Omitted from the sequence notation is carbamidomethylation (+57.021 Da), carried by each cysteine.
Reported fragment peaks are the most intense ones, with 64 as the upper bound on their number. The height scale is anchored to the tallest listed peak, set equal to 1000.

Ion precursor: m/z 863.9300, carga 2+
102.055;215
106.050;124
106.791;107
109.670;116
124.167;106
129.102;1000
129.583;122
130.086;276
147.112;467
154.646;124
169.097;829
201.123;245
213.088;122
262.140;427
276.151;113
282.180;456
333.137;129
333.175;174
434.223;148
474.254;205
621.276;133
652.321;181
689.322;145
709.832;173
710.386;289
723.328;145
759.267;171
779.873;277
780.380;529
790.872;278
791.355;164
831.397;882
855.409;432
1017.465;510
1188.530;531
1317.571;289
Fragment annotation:
  129.10 y1-H2O
  169.10 b2
  1188.53 y11
  1017.47 y9
  147.11 y1
  282.18 b3
  855.41 prec-NH3++
  262.14 y2
  1317.57 y12
  710.39 b7
  790.87 b15++
  779.87 y14++
  130.09 y1-NH3
  102.06 Imm-E
  333.18 y3
  434.22 y4
  689.32 b13-NH3++
  723.33 y13++
Sequence: PALKEGNPEEDLTADK
Confidence: 0.99
Mods: none
Calculated mass: 1725.8421 Da
Intensity explained: 65%
Cleavages seen: 9 of 15
Protein match: Macrophage-capping protein (CAPG, P40121)
Protein positions: 228-243
Taxon: Homo sapiens
Order not shown by the fragments: P1-A2, G6-N7, P8-L12

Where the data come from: organism=Homo sapiens. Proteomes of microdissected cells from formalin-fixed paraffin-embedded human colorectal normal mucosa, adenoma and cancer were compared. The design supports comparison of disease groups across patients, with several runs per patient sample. Recorded for this sample: material: colorectal tissue, microdissected cells (FFPE); clinical group: adenoma. Proteins were proteolysed with trypsin. Fragmentation was done with HCD.